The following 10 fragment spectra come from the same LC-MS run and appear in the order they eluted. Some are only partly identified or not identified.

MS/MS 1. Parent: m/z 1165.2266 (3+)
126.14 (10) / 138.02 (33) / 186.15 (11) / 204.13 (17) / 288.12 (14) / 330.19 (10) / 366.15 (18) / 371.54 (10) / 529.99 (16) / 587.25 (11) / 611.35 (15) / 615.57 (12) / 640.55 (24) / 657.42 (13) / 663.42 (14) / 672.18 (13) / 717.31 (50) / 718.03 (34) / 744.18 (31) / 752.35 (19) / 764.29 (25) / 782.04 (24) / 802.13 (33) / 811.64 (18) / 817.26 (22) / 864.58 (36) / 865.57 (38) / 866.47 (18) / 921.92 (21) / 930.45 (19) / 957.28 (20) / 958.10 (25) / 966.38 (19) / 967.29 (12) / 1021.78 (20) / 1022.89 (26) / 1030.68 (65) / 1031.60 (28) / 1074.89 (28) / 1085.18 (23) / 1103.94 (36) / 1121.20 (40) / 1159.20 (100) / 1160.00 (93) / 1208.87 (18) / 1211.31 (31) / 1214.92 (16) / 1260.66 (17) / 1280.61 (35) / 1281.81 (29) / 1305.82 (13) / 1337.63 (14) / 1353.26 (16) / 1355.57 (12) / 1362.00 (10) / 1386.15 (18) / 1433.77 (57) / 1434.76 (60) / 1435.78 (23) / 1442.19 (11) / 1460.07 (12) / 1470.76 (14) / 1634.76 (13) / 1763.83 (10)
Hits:
- QDSNRSEKETTQVVQEAEPESGAQ(+0.98)PRPGYFK (prob. 50%)
- QDSNRSEKETTQVVQEAEPESGAQPRPGYFK as its M+1 isotope (prob. 40%)
Peak labels under the best match: 611.35 is y5 | 864.58 is y7 | 1208.87 is y11 | 1337.63 is y12 | 1434.76 is y13 | 718.03 is y13(2+) | 1634.76 is y15 | 1763.83 is y16 | 817.26 is b7 | 752.35 is b13(2+) | 802.13 is b14(2+) | 966.38 is b17(2+) | 1030.68 is b18(2+) | 1442.19 is b26(2+) | 957.28 is b17-H2O(2+) | 1021.78 is b18-H2O(2+) | 930.45 is b16(2+) or y25-H2O(3+) | 1159.20 is prec-H2O(3+) | 1435.78 is y13 M+1

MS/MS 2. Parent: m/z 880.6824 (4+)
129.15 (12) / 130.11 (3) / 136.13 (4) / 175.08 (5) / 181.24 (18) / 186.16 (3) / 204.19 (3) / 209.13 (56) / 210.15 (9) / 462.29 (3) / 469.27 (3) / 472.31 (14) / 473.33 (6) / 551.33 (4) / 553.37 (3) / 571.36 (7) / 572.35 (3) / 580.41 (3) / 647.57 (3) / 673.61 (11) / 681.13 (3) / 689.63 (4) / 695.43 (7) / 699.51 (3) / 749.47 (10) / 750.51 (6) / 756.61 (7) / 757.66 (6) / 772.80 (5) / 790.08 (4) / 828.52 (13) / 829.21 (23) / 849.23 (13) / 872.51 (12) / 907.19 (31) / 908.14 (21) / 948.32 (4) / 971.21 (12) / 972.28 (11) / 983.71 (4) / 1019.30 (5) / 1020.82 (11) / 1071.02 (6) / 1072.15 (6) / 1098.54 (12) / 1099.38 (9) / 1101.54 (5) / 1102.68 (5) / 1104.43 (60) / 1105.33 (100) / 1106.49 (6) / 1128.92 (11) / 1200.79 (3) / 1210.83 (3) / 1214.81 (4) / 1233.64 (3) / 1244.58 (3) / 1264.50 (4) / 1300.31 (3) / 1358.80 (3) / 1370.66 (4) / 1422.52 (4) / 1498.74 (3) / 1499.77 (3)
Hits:
- HAPGVSKEDAEEQTVKPGPEEAMSEEGKVPLSR as its M+1 isotope (prob. 90%)
Peak labels: 175.08 is y1 | 472.31 is y4 | 571.36 is y5 | 699.51 is y6 | 756.61 is y7 | 1101.54 is y10 | 551.33 is y10(2+) | 907.19 is y17(2+) | 971.21 is y18(2+) | 1020.82 is y19(2+) | 1071.02 is y20(2+) | 948.32 is y26(3+) | 209.13 is b2 | 462.29 is b5 | 790.08 is b15(2+) | 553.37 is y5-H2O | 1233.64 is b12-NH3 | 181.24 is a2 | 1104.43 is y31(3+) or b11-NH3 | 572.35 is y5 M+1

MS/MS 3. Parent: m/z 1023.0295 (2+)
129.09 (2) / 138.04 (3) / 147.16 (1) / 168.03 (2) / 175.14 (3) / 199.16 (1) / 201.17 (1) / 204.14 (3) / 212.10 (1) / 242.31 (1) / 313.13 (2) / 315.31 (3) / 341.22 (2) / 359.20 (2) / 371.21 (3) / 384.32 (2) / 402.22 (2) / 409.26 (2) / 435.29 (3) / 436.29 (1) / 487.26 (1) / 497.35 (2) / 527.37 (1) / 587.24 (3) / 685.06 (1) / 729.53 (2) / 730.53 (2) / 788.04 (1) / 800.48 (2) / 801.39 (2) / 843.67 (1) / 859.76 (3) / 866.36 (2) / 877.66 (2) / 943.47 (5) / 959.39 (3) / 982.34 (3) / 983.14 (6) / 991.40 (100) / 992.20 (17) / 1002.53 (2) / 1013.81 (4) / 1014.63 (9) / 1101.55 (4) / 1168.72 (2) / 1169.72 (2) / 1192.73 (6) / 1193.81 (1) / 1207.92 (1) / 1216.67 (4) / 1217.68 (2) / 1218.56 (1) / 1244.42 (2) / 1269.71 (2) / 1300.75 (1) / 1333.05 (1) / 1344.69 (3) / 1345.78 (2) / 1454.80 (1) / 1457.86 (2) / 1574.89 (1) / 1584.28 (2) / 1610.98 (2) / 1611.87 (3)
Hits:
- ASAELDIKDVSDERLSPAK as its M+1 isotope (prob. 90%)
Peak labels: 315.31 is y3 | 402.22 is y4 | 1002.53 is y9 | 1344.69 is y12 | 1457.86 is y13 | 729.53 is y13(2+) | 359.20 is b4 | 587.24 is b6 | 943.47 is b9 | 129.09 is y1-H2O | 212.10 is b3-H2O | 1345.78 is y12 M+1

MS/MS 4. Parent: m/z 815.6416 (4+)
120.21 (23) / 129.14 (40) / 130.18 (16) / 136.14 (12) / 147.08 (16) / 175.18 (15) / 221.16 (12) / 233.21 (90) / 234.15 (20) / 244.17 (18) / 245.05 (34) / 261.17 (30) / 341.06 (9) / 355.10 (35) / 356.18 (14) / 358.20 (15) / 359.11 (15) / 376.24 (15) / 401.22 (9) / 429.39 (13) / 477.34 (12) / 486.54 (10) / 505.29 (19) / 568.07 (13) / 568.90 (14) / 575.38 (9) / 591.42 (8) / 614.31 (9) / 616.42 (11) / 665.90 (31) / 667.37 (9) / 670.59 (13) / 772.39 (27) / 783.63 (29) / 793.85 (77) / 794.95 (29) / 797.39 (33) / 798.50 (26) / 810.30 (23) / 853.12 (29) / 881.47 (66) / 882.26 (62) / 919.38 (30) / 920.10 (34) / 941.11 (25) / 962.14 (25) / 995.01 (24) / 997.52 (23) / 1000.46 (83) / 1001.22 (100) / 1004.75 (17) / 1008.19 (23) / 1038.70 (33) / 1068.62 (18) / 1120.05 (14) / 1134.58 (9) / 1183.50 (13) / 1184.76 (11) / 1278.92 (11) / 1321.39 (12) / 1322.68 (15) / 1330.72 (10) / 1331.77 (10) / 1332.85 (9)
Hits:
- FLDEISSTETKESSGTSEPVHLKEGEMYK as its M+1 isotope (prob. 90%)
Peak labels: 147.08 is y1 | 221.16 is y3(2+) | 997.52 is y8 | 1134.58 is y9 | 568.07 is y9(2+) | 1330.72 is y11 | 665.90 is y11(2+) | 853.12 is y15(2+) | 1068.62 is y19(2+) | 1183.50 is y21(2+) | 1321.39 is y24(2+) | 881.47 is y24(3+) | 962.14 is y26(3+) | 1000.46 is y27(3+) | 261.17 is b2 | 376.24 is b3 | 505.29 is b4 | 129.14 is y1-H2O | 358.20 is b3-H2O | 797.39 is b15-H2O(2+) | 233.21 is a2 | 1004.75 is y18(2+) or b19-H2O(2+) | 136.14 is immonium Y | 1331.77 is y11 M+1

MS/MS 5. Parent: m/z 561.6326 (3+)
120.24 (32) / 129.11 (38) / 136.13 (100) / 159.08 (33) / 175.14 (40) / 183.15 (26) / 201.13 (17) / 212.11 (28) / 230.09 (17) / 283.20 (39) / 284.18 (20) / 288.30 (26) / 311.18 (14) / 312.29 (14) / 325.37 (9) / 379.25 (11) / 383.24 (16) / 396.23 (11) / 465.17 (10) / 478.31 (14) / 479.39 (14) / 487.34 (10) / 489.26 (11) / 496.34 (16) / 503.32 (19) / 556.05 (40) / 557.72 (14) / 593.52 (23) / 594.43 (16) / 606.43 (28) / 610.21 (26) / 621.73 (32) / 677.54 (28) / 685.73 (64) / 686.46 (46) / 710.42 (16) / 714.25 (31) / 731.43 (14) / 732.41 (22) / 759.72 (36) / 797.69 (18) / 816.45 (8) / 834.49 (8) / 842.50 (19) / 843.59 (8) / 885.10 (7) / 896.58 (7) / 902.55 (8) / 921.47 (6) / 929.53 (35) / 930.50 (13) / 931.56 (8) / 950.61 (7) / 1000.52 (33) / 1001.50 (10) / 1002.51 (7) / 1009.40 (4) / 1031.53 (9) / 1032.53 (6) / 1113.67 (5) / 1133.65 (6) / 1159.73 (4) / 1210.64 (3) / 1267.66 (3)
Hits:
- ASAANGPLASFAQLHAR as its M+1 isotope (prob. 98%)
Peak labels: 175.14 is y1 | 383.24 is y3 | 496.34 is y4 | 842.50 is y7 | 929.53 is y8 | 465.17 is y8(2+) | 1000.52 is y9 | 1113.67 is y10 | 557.72 is y10(2+) | 1210.64 is y11 | 1267.66 is y12 | 159.08 is b2 | 230.09 is b3 | 478.31 is y4-H2O | 212.11 is b3-H2O | 283.20 is b4-H2O | 120.24 is immonium F | 843.59 is y7 M+1 | 930.50 is y8 M+1 | 1001.50 is y9 M+1

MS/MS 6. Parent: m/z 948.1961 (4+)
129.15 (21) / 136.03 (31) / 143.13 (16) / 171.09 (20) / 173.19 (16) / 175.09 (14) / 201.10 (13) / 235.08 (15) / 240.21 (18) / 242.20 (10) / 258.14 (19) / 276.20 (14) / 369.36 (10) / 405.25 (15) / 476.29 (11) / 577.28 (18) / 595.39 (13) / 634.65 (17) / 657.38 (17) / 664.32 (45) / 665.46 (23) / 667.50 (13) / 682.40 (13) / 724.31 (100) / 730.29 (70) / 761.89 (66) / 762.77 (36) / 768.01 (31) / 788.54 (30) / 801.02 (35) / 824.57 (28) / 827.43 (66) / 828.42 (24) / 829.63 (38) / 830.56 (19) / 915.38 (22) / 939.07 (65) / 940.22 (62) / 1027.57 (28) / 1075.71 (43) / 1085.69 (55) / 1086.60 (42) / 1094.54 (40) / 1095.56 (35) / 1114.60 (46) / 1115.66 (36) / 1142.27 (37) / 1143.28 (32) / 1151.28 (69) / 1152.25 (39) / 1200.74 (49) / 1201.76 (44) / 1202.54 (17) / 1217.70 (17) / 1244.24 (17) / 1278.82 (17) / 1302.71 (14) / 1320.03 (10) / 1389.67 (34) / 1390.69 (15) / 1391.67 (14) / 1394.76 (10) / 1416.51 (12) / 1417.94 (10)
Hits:
- AVSHSGSFRDSMEEVHGSSLSLVSSTSSLYSTAEEK as its M+1 isotope (prob. 99%)
Peak labels: 276.20 is y2 | 405.25 is y3 | 476.29 is y4 | 577.28 is y5 | 664.32 is y6 | 827.43 is y7 | 1027.57 is y9 | 1114.60 is y10 | 1302.71 is y12 | 1389.67 is y13 | 1085.69 is y21(2+) | 724.31 is y21(3+) | 171.09 is b2 | 258.14 is b3 | 634.65 is b18(3+) | 1094.54 is b21(2+) | 730.29 is b21(3+) | 1151.28 is b22(2+) | 768.01 is b22(3+) | 1200.74 is b23(2+) | 801.02 is b23(3+) | 1244.24 is b24(2+) | 129.15 is y1-H2O | 240.21 is b3-H2O | 1142.27 is b22-H2O(2+) | 1278.82 is b25-H2O(2+) | 143.13 is a2 | 136.03 is immonium Y | 665.46 is y6 M+1 | 828.42 is y7 M+1 | 1115.66 is y10 M+1 | 1390.69 is y13 M+1

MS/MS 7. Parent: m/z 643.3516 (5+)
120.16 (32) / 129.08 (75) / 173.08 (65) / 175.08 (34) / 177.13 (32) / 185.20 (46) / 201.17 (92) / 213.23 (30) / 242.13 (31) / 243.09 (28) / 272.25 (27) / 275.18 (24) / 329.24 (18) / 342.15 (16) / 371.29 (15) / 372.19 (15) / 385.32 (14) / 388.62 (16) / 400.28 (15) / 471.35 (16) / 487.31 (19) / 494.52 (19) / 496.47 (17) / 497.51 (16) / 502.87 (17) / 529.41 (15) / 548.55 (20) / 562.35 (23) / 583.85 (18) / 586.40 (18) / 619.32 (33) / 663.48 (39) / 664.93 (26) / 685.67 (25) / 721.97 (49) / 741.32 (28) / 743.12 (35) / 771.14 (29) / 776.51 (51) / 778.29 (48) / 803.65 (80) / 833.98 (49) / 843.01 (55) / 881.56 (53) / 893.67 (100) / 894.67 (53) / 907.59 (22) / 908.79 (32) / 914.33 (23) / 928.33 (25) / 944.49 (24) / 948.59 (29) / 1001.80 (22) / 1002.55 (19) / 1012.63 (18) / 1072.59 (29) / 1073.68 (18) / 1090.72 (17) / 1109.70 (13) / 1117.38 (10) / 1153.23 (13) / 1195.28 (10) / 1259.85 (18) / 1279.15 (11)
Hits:
- AGISGFGGGVVEGVKGSLSGLSQATHTAVVSKPR as its M+2 isotope (prob. 99%)
Peak labels: 175.08 is y1 | 272.25 is y2 | 400.28 is y3 | 487.31 is y4 | 586.40 is y5 | 685.67 is y6 | 548.55 is y10(2+) | 583.85 is y11(2+) | 776.51 is y15(2+) | 948.59 is y19(2+) | 1012.63 is y20(2+) | 1090.72 is y22(2+) | 893.67 is y28(3+) | 129.08 is b2 | 242.13 is b3 | 329.24 is b4 | 843.01 is b28(3+) | 908.79 is b30(3+) | 562.35 is a7 | 803.65 is y24(3+) or b10 | 120.16 is immonium F

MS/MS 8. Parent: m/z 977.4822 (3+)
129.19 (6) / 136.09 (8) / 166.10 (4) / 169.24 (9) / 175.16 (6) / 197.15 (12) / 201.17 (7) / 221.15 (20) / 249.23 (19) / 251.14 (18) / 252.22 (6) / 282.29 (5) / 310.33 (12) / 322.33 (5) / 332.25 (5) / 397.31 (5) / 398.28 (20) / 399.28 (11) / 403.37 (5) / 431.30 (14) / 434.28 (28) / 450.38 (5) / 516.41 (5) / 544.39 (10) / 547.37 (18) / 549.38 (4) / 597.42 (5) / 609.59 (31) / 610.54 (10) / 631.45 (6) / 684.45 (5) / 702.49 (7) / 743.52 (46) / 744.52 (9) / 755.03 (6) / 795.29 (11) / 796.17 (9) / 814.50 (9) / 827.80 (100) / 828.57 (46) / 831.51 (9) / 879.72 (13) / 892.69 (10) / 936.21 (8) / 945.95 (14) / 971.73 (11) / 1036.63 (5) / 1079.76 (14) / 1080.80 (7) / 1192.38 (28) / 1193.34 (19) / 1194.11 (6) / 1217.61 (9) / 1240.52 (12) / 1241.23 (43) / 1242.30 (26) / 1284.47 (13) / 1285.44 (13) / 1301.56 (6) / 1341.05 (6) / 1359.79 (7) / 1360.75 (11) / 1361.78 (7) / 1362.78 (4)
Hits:
- TFLSPPQSEASPVASPDPQRQEWFAR as its M+2 isotope (prob. 70%)
- TFLSPPQSEASPVASPDPQ(+0.98)RQEWFAR as its M+1 isotope (prob. 5%)
- TFLSPPQSEASPVASPDPQRQ(+0.98)EWFAR as its M+1 isotope (prob. 5%)
Peak labels under the best match: 175.16 is y1 | 197.15 is y3(2+) | 1217.61 is y9 | 609.59 is y9(2+) | 892.69 is y15(2+) | 936.21 is y16(2+) | 971.73 is y17(2+) | 1079.76 is y19(2+) | 1192.38 is y21(2+) | 795.29 is y21(3+) | 1240.52 is y22(2+) | 827.80 is y22(3+) | 1284.47 is y23(2+) | 1341.05 is y24(2+) | 249.23 is b2 | 431.30 is b4-H2O | 221.15 is a2 | 743.52 is a7

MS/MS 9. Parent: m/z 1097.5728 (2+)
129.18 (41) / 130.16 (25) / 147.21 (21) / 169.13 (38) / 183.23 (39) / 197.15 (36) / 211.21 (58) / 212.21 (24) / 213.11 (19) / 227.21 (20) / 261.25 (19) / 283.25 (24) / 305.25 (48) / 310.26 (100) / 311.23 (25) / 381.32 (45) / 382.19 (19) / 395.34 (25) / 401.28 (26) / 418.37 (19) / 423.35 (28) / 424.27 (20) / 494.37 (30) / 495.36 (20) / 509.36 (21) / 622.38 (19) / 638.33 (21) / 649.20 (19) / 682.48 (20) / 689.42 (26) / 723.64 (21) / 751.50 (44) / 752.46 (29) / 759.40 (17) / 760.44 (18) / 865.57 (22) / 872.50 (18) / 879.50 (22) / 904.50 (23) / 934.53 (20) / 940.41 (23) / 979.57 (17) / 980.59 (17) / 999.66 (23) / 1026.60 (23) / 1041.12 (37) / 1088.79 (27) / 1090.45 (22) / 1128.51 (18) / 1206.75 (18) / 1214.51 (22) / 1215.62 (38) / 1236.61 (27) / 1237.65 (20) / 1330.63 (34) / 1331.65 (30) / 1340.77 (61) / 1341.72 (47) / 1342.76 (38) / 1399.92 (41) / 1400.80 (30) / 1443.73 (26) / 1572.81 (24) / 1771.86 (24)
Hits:
- IPVLAQEIDSTFESSSAISAK as its M+1 isotope (prob. 98%)
Peak labels: 147.21 is y1 | 305.25 is y3 | 418.37 is y4 | 879.50 is y9 | 1026.60 is y10 | 1214.51 is y12 | 211.21 is b2 | 310.26 is b3 | 423.35 is b4 | 494.37 is b5 | 622.38 is b6 | 751.50 is b7 | 979.57 is b9 | 1443.73 is b13 | 129.18 is y1-H2O | 401.28 is y4-NH3 | 183.23 is a2 | 395.34 is a4

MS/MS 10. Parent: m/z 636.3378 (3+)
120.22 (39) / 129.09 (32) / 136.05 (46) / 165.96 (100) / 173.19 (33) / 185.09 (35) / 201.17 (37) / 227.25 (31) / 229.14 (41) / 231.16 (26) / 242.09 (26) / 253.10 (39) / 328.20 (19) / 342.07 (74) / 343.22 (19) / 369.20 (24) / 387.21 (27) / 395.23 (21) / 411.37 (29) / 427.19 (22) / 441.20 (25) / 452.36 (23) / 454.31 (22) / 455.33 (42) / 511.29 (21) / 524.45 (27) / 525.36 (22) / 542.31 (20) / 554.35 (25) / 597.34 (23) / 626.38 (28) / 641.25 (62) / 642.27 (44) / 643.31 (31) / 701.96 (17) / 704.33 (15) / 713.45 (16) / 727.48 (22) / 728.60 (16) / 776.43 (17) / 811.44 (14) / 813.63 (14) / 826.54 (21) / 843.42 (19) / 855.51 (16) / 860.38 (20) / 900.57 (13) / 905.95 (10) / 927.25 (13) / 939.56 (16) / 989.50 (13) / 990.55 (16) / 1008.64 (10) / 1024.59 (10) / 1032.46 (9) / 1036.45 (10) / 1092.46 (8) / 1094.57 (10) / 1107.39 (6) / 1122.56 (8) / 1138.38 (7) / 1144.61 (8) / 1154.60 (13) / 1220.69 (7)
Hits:
- IDLLVSLQSQGNNLTGSF as its M+1 isotope (prob. 99%)
Peak labels: 165.96 is y1 | 253.10 is y2 | 411.37 is y4 | 524.45 is y5 | 1024.59 is y10 | 229.14 is b2 | 342.07 is b3 | 455.33 is b4 | 554.35 is b5 | 641.25 is b6 | 1154.60 is b11 | 201.17 is a2 | 120.22 is immonium F

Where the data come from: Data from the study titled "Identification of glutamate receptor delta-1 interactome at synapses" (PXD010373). Source organism: Mus musculus. Sample details: strain: Swiss; material: brain synaptic membrane fraction; time: postnatal day 15; extract: immunoprecipitation, on-bead tryptic digest. Digestion: trypsin. Instrument = Orbitrap Fusion Lumos; fragmentation = HCD. Fragment masses are of low resolution, good to about 0.5 m/z.